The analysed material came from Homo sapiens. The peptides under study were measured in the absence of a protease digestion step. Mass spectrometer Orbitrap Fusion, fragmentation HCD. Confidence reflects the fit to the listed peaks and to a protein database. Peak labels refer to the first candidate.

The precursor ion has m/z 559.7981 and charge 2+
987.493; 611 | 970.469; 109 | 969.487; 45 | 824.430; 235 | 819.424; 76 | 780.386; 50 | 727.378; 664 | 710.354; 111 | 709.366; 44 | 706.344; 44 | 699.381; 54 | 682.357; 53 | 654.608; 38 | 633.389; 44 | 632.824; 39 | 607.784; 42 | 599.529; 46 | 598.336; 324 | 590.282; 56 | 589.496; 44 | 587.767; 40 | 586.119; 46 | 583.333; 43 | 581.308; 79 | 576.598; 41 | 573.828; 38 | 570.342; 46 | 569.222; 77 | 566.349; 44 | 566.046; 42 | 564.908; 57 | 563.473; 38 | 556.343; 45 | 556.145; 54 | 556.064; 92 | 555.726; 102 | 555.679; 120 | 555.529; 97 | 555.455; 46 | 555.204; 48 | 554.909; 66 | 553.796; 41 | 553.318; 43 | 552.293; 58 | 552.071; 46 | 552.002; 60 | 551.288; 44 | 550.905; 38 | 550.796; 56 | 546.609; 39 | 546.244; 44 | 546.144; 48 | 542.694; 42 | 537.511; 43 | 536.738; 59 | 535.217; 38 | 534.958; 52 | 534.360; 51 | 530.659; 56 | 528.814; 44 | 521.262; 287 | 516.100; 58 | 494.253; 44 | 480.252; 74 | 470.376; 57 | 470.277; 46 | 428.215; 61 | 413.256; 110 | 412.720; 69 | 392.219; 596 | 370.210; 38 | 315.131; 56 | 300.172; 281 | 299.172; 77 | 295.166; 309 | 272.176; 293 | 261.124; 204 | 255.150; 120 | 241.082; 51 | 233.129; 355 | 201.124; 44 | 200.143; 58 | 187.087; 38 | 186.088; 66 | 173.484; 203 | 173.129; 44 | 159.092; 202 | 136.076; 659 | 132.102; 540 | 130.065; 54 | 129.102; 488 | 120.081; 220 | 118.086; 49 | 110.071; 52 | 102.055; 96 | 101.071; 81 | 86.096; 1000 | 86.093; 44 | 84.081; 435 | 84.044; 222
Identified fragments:
132.102  y1
295.166  y2
392.219  y3
521.262  y4
706.344  y6
819.424  y7
300.172  b2
413.256  b3
470.277  b4
598.336  b5
727.378  b6
824.430  b7
987.493  b8
581.308  b5-NH3
709.366  b6-H2O
710.354  b6-NH3
969.487  b8-H2O
970.469  b8-NH3
272.176  a2
570.342  a5
699.381  a6
550.796  p-H2O++
551.288  p-NH3++
186.088  int GQ
233.129  int PY-CO
261.124  int PY
299.172  int LGQ
315.131  int GQE
428.215  int LGQE
84.044  imm. E-H2O
86.096  imm. L/I
101.071  imm. Q
102.055  imm. E
136.076  imm. Y
159.092  imm. W
Peptide call: WLLGQEPYL
Estimated confidence: 0.99
Monoisotopic mass: 1117.5808 Da | Precursor mass error: +0.8 ppm | Cleavages seen: 7 of 8 | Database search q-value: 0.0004 | From protein: Spectrin beta chain, non-erythrocytic 1 (SPTBN1, Q01082) | Taxon: Homo sapiens